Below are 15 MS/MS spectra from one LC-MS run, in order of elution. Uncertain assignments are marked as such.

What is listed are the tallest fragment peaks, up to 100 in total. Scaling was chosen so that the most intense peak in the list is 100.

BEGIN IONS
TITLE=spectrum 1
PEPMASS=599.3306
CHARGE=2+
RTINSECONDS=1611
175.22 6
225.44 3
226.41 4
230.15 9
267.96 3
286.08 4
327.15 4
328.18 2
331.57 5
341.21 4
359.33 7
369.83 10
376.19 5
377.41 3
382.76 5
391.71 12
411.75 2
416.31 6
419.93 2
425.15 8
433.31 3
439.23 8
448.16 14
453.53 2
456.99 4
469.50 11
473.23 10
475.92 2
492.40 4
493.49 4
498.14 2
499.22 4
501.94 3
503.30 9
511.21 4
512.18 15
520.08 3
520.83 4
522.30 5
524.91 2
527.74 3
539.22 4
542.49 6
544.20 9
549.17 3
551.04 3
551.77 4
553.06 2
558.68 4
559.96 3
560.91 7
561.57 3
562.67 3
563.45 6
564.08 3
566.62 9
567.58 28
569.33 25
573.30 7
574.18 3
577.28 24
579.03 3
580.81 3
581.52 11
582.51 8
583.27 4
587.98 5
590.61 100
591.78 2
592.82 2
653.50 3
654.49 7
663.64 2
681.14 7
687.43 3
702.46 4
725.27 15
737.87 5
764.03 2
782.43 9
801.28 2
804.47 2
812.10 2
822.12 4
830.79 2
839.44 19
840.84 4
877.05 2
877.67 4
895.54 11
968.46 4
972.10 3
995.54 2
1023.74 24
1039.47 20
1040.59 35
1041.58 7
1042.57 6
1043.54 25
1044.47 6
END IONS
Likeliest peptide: [+229.1629]-ENAHTIQR [0.80]
Precursor neutral mass: 1196.647 Da
Peak labels: y1 175.22 | b1 359.33 | b5^2 391.71 | y3 416.31 | b2 473.23 | b3 544.20 | parent-18^2 590.61 | y5 654.49 | y6 725.27 | b5 782.43 | y7 839.44 | b6 895.54 | b7 1023.74

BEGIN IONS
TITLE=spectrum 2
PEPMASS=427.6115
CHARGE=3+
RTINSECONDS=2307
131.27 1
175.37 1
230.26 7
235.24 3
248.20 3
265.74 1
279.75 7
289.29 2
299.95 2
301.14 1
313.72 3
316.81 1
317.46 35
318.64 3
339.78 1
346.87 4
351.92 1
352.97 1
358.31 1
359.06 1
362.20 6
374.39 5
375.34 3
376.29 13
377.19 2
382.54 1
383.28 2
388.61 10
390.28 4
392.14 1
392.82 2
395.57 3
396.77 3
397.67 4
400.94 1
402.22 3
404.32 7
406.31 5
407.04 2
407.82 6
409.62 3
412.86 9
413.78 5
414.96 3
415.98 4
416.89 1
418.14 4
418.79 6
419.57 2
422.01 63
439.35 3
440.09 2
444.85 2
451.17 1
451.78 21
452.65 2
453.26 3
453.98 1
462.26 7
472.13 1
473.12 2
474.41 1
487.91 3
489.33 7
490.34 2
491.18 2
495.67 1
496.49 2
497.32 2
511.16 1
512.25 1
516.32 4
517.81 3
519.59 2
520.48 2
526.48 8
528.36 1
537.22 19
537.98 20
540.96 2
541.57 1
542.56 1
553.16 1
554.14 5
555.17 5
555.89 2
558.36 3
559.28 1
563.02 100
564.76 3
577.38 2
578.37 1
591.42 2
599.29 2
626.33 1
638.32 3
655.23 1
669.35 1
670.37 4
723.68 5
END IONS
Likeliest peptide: none found
Precursor neutral mass: 1279.813 Da

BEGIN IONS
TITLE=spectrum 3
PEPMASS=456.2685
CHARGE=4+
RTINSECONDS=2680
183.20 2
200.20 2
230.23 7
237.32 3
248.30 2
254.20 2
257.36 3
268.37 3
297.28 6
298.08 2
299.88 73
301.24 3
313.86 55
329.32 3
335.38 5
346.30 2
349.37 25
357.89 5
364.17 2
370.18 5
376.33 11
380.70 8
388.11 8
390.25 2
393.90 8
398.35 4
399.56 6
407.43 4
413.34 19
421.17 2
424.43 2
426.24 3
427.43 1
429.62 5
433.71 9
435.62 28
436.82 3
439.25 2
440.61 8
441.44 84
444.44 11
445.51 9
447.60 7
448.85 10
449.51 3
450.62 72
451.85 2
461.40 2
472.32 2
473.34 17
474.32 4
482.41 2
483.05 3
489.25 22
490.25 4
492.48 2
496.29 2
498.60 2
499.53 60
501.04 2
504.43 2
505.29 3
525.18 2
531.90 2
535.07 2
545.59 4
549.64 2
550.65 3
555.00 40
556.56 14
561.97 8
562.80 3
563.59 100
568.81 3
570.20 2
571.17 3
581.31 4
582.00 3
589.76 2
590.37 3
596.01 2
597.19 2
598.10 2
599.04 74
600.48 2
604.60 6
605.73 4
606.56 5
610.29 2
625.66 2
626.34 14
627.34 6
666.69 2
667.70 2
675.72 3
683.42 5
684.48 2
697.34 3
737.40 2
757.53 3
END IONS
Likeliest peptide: [+229.1629]-VC[+57.0215]HAQTGRPLPK[+229.1629] [0.95]
Elemental formula: C74[13C]8H138N22[15N]2O20S; Error: -0.0 ppm; Species: Paratrimastix pyriformis; Precursor neutral mass: 1821.045 Da
Peak labels: y6^3 299.88 | a1 301.24 | b3^2 313.86 | b1 329.32 | b4^2 349.37 | y1 376.33 | b8^3 380.70 | b5^2 or b9^3 413.34 | y6^2 448.85 | b10^3 450.62 | y2 473.34 | y2 isotope 474.32 | b2 489.25 | b2 isotope 490.25 | y7^2 499.53 | y8^2 563.59 | y9^2 599.04 | b3 626.34 | b3 isotope 627.34 | y4 683.42 | y4 isotope 684.48 | b4 697.34

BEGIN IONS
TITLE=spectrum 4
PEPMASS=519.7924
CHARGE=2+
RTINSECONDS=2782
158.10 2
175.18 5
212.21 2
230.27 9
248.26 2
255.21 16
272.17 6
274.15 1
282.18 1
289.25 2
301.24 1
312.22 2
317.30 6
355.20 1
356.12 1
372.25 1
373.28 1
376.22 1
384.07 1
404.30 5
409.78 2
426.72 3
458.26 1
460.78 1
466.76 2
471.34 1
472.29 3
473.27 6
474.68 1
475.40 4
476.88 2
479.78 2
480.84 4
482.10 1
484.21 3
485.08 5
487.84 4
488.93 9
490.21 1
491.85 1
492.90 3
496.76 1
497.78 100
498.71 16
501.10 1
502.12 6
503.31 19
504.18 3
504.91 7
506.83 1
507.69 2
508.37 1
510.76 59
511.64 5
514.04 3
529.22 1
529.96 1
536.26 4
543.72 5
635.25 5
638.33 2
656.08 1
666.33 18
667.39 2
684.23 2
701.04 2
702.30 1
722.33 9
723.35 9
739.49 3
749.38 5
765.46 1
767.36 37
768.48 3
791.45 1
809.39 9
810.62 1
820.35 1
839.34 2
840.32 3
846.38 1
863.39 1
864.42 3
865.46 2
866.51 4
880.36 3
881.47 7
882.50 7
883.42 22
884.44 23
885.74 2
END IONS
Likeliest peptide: [+229.1629]-SFSDVVR [0.55]
Precursor neutral mass: 1037.570 Da
Peak labels: y1-17 158.10 | y1 175.18 | a1 289.25 | b1 317.30 | parent-18^2 510.76 | b4 666.33 | b4 isotope 667.39 | y6 722.33 | b6 864.42 | b6 isotope 865.46

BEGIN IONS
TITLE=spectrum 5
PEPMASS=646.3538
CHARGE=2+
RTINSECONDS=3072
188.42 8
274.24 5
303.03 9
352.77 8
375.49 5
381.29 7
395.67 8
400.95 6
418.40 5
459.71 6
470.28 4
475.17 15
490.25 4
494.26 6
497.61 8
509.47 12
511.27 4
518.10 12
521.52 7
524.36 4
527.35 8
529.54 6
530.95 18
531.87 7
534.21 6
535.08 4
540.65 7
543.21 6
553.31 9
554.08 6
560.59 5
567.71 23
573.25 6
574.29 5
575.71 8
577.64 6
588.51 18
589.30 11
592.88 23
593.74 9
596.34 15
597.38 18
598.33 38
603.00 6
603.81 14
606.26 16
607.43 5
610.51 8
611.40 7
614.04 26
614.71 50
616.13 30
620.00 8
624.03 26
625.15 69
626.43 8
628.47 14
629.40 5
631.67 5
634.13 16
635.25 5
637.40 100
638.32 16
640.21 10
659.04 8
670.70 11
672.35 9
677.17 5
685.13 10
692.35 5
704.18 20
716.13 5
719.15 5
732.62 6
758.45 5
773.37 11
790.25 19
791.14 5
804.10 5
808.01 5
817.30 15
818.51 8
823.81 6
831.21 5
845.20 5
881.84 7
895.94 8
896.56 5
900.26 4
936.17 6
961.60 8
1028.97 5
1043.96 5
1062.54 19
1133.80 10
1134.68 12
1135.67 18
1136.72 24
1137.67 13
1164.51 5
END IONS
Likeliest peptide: [+229.1629]-TNQMITQAR [0.35]
Precursor neutral mass: 1290.693 Da
Peak labels: a1 303.03 | y4 475.17 | b3 573.25 | parent-18^2 637.40 | b4 704.18 | y6 719.15 | b5 817.30

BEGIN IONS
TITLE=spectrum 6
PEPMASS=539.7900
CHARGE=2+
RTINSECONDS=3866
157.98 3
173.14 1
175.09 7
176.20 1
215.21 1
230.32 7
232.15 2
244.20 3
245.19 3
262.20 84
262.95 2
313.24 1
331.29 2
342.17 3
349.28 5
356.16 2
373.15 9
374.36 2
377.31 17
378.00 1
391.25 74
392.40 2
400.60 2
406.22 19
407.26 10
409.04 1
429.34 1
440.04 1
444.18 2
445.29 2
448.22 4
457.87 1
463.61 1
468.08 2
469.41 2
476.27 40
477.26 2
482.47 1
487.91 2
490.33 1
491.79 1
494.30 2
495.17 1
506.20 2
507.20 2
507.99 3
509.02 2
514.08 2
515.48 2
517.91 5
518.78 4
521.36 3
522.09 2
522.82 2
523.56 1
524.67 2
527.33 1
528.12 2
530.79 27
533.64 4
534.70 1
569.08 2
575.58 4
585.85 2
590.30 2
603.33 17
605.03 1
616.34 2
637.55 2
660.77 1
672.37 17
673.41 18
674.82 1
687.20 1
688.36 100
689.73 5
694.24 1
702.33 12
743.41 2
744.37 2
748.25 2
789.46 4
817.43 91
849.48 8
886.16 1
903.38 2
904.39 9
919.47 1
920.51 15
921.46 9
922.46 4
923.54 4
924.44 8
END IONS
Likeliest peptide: [+229.1629]-FVPDESR [0.95]
Elemental formula: C45[13C]4H76N11[15N]O15; Error: -0.3 ppm; Species: Paratrimastix pyriformis; Precursor neutral mass: 1077.565 Da
Peak labels: y1 175.09 | y2-18 244.20 | y2 262.20 | a1 349.28 | y3-18 373.15 | b1 377.31 | y3 391.25 | y3 isotope 392.40 | a2 448.22 | b2 476.27 | b2 isotope 477.26 | y4 506.20 | parent-18^2 530.79 | y5 603.33 | b4 688.36 | y6 702.33 | a5 789.46 | b5 817.43 | b6 904.39

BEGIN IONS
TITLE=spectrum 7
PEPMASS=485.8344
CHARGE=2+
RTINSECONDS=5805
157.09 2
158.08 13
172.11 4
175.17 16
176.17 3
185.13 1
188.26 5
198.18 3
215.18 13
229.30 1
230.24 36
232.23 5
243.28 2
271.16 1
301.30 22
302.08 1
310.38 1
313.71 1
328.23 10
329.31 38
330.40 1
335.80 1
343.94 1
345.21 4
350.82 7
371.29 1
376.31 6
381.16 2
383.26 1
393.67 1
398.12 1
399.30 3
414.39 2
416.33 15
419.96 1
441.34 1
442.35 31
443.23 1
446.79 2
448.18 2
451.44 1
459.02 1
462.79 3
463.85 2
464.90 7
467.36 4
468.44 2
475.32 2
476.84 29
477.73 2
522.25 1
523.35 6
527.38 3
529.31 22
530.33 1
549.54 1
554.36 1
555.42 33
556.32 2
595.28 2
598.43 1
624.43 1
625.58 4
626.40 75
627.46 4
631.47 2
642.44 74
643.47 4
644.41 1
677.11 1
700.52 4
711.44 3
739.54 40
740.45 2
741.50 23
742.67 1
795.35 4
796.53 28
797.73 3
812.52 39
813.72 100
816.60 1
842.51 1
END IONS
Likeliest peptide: [+229.1629]-VLIAIGR [0.95]
Elemental formula: C42[13C]4H84N11[15N]O10; Error: +0.5 ppm; Precursor neutral mass: 969.654 Da
Peak labels: y1-17 158.08 | y1 175.17 | y2-17 215.18 | y2 232.23 | a1 301.30 | y3-17 328.23 | b1 329.31 | y3 345.21 | y4-17 399.30 | a2 414.39 | y4 416.33 | b2 442.35 | b2 isotope 443.23 | parent-18^2 476.84 | a3 527.38 | y5 529.31 | y5 isotope 530.33 | b3 555.42 | b3 isotope 556.32 | b4 626.40 | b4 isotope 627.46 | y6 642.44 | y6 isotope 643.47 | b5 739.54 | b5 isotope 740.45 | b6 796.53

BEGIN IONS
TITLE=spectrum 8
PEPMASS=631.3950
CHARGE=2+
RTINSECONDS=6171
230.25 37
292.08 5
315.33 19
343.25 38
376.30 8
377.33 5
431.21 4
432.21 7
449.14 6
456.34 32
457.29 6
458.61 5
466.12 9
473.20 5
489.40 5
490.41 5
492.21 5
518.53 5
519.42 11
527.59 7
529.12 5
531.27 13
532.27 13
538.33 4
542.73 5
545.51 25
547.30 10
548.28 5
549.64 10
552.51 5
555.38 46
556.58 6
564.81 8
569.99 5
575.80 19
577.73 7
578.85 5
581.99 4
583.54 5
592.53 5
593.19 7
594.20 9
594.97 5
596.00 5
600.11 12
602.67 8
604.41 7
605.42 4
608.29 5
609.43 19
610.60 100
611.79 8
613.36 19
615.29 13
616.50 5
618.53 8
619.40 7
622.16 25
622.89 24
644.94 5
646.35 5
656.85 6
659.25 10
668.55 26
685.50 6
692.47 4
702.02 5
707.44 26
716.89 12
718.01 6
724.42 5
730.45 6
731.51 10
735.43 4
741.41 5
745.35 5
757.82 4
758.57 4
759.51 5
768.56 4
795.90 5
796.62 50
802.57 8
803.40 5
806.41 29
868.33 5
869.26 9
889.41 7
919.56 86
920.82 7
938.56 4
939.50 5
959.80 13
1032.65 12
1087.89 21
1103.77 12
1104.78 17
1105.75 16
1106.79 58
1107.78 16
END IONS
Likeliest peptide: [+229.1629]-ILVLQYQR [0.98]
Elemental formula: C56[13C]4H101N14[15N]O14; Error: -0.2 ppm; Species: Paratrimastix pyriformis; Precursor neutral mass: 1260.775 Da
Peak labels: a1 315.33 | b1 343.25 | b2 456.34 | b2 isotope 457.29 | y3 466.12 | b3 555.38 | b3 isotope 556.58 | y4 594.20 | b4 668.55 | y5 707.44 | a5 768.56 | b5 796.62 | y6 806.41 | y7 919.56

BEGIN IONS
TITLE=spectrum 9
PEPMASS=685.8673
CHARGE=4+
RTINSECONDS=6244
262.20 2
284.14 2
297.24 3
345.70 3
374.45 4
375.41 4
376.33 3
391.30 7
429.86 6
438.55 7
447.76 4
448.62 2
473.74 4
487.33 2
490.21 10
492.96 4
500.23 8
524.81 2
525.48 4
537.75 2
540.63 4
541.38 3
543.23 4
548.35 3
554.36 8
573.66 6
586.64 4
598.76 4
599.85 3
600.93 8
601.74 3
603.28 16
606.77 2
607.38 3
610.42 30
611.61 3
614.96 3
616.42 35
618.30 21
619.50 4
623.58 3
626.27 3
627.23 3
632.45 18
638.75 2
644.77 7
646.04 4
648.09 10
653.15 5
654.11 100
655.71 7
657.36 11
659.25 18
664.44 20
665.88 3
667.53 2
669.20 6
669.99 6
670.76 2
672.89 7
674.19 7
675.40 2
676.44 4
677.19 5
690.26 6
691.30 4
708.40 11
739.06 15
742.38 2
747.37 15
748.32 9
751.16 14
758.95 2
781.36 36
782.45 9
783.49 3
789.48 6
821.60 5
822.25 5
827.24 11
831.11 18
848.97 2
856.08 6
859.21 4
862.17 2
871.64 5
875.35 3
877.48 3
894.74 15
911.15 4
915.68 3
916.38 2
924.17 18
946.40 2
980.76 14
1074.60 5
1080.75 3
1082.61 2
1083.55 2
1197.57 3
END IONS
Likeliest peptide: [+229.1629]-K[+229.1629]RPSDGVDYPSWLYQDLSR [0.98]
Elemental formula: C118[13C]8H192N30[15N]2O36; Error: +0.5 ppm; Species: Paratrimastix pyriformis; Precursor neutral mass: 2739.440 Da
Peak labels: y2 262.20 | y4 490.21 | b12^3 616.42 | y5 618.30 | b13^3 654.11 | b8^2 657.36 | b14^3 708.40 | b9^2 739.06 | b15^3 751.16 | y6 781.36 | y6 isotope 782.45 | b17^3 827.24 | b11^2 831.11 | b12^2 924.17 | b13^2 980.76

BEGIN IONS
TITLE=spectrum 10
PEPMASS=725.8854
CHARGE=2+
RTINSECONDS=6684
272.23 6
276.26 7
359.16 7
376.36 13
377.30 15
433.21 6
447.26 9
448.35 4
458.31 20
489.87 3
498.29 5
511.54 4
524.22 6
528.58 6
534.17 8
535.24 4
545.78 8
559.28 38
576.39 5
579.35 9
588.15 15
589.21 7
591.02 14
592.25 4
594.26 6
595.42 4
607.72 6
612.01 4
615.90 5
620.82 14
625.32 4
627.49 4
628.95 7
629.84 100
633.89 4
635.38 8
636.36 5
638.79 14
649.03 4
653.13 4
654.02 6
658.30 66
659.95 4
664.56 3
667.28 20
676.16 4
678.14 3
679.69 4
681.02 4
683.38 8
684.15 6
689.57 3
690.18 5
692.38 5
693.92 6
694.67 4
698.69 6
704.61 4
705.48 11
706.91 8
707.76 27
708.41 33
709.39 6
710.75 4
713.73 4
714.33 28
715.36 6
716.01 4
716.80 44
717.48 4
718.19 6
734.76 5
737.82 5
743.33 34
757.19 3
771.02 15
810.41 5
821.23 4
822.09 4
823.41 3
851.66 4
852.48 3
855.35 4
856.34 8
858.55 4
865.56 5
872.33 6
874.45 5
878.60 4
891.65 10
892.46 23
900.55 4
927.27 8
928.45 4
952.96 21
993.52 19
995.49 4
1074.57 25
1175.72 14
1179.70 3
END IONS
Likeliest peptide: unidentified
Precursor neutral mass: 1449.756 Da

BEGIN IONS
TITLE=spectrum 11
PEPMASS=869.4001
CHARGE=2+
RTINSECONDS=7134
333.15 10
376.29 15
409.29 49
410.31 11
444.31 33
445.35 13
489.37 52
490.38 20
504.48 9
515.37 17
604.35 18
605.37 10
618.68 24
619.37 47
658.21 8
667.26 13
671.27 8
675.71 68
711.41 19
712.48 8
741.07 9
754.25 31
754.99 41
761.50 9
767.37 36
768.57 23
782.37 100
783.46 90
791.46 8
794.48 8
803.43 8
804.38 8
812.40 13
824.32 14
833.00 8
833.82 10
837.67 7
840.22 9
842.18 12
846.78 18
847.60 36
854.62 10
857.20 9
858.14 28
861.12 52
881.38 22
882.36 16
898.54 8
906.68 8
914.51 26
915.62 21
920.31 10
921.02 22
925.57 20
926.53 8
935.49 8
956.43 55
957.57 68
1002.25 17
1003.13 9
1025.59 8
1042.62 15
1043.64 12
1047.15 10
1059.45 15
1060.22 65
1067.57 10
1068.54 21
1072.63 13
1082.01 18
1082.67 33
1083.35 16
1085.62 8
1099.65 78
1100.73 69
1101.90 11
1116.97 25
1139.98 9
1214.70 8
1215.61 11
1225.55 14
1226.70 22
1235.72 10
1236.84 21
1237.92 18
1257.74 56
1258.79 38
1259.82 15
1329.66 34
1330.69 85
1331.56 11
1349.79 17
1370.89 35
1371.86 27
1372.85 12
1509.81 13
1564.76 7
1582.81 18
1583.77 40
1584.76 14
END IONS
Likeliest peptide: [+229.1629]-C[+57.0215]NYDVWFDYAR [0.75]
Precursor neutral mass: 1736.786 Da
Peak labels: y3 409.29 | y3 isotope 410.31 | b2 504.48 | b3 667.26 | y5 671.27 | b4 782.37 | b5 881.38 | b5 isotope 882.36 | y7 956.43 | b6 1067.57 | b7 1214.70 | b8 1329.66

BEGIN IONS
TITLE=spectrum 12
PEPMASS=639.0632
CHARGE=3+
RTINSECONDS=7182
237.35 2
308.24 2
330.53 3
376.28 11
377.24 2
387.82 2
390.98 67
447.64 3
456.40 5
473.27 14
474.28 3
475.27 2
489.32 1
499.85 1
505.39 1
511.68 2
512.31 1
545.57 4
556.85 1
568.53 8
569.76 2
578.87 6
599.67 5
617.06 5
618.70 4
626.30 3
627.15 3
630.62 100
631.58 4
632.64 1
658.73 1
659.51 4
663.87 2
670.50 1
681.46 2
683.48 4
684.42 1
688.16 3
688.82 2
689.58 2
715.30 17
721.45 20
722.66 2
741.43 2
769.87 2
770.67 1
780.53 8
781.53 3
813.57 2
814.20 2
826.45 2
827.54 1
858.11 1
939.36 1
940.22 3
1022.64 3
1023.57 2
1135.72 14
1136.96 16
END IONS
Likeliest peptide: no reliable match
Precursor neutral mass: 1914.168 Da

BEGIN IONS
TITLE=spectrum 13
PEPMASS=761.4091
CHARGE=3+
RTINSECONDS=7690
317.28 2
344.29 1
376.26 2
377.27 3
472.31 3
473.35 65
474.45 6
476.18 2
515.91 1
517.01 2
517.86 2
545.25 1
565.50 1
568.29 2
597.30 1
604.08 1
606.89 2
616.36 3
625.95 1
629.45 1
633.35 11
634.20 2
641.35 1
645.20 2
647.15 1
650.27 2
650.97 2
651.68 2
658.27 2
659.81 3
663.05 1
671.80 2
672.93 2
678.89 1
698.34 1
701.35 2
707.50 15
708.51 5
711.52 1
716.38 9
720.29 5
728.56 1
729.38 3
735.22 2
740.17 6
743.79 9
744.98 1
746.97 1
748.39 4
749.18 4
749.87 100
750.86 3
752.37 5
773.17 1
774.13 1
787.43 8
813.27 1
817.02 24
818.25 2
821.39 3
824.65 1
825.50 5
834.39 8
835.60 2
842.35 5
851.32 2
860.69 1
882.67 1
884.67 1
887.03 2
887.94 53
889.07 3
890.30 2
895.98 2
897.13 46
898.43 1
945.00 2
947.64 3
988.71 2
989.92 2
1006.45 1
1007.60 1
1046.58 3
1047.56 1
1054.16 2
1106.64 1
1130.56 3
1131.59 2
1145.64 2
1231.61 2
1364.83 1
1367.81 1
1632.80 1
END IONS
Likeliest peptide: unknown
Precursor neutral mass: 2281.205 Da

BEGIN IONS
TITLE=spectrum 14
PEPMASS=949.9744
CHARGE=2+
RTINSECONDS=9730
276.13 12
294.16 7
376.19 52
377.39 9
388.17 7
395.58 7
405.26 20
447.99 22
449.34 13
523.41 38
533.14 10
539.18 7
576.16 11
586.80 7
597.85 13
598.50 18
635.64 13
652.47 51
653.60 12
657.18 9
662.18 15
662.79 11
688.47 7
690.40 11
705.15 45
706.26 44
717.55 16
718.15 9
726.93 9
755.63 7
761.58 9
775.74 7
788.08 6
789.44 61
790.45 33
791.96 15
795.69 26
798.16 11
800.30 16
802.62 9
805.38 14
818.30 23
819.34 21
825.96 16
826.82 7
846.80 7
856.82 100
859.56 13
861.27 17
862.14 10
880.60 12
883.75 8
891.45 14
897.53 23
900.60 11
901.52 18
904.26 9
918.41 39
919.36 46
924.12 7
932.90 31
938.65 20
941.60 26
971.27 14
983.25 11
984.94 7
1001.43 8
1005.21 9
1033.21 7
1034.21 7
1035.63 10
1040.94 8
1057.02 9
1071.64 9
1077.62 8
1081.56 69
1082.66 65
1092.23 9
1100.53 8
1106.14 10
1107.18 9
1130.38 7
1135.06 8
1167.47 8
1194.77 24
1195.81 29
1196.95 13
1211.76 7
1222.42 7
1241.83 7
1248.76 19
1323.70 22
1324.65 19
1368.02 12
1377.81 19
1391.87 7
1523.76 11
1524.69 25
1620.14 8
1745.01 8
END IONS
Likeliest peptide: unassigned
Precursor neutral mass: 1897.934 Da

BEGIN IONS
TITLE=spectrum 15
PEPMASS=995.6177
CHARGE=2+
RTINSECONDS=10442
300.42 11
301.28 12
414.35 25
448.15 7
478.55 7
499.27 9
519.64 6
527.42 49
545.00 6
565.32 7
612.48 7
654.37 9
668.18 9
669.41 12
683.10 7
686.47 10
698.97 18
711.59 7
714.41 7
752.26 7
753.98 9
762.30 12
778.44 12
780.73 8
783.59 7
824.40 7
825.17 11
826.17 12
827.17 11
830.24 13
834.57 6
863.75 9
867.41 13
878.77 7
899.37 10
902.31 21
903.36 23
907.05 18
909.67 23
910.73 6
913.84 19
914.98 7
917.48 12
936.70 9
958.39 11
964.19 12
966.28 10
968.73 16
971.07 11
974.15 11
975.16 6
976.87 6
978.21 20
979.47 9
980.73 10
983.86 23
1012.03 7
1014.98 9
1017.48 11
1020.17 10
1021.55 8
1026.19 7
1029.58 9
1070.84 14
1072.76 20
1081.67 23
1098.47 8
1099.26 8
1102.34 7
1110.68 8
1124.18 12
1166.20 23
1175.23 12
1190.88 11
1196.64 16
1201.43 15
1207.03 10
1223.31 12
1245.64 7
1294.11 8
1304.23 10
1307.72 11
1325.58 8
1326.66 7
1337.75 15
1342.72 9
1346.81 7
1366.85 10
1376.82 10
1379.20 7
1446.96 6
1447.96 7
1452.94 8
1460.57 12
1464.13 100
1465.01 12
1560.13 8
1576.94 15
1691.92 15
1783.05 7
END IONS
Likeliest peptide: [+229.1629]-ALLPGIDITALPAGLLGR [0.98]
Elemental formula: C89[13C]4H161N22[15N]O24; Error: +1.0 ppm; Species: Paratrimastix pyriformis; Precursor neutral mass: 1989.221 Da
Peak labels: b1 301.28 | b2 414.35 | a3 499.27 | b3 527.42 | y9 867.41 | b7 909.67 | b7 isotope 910.73 | y10 968.73 | y11 1081.67 | y12 1196.64 | b11 1307.72 | y14 1366.85 | y15-17 1446.96 | a13 1447.96 | y15 1464.13 | y15 isotope 1465.01 | y16-17 1560.13 | y16 1576.94

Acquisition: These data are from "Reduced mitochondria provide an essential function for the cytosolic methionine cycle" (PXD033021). The sample material stems from Paratrimastix pyriformis. Recorded for this sample: material: cells; tmt channels: differential centrifugation subcellular fractions (LOPIT). The protease used was trypsin. For these measurements the instrument was Orbitrap Fusion and fragmentation was done by CID. Fragments were measured at unit resolution, so match them within 0.5 m/z.